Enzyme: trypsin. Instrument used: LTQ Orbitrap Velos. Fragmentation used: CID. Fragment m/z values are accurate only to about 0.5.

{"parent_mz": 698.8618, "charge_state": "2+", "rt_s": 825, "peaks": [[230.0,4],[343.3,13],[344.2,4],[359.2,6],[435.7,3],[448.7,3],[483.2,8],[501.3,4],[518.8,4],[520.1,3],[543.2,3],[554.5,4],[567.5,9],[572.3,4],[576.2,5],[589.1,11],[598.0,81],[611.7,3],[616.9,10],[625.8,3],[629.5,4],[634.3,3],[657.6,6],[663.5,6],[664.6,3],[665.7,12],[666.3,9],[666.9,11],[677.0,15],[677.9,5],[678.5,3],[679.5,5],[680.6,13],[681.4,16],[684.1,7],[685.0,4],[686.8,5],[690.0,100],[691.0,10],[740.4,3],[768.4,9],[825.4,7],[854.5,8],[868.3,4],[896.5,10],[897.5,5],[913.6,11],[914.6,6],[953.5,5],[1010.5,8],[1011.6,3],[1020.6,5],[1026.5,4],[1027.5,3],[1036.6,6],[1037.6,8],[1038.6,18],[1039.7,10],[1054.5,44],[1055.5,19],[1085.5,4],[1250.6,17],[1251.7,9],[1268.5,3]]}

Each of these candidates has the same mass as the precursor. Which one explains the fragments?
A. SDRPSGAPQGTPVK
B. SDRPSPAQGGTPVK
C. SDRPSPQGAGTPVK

Select C (SDRPSPQGAGTPVK). Matches among the b and y ions: 17 for A, 16 for B and 19 for C.

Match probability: 0.99
Matched peaks:
343.3	y(3)
501.3	y(5)
572.3	y(6)
629.5	y(7)
854.5	y(9)
1038.6	y(11)
598.0	y(12)^2
359.2	b(3)
543.2	b(5)
768.4	b(7)
825.4	b(8)
896.5	b(9)
953.5	b(10)
1054.5	b(11)
1250.6	b(13)
1020.6	y(11)-H2O
589.1	y(12)-H2O^2
1036.6	b(11)-H2O
1026.5	a(11)
690.0	parent-H2O^2
897.5	b(9) 13C
1039.7	y(11) 13C
1055.5	b(11) 13C
1251.7	b(13) 13C